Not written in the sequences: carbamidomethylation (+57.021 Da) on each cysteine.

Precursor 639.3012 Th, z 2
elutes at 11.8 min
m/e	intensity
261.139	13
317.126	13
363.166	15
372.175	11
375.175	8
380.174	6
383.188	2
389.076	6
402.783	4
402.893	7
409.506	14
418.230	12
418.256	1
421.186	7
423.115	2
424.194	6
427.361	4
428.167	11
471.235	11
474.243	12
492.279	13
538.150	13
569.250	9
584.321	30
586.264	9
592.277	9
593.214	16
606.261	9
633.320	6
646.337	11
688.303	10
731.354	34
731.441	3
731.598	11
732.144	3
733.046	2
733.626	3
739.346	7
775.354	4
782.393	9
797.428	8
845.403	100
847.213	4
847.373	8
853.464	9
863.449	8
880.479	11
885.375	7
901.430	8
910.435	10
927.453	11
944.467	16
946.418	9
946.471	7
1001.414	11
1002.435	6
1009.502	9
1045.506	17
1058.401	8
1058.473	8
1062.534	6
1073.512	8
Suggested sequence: unassigned
Observed mass: 1276.588 Da

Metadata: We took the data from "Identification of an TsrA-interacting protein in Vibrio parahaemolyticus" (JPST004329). TsrA-His6 immobilised on Ni-NTA beads and incubated with V. parahaemolyticus lysate; bound proteins separated by SDS-PAGE, Coomassie stained, ~17 kDa band excised for LC-MS/MS protein identification. Enzyme used for proteolysis: trypsin.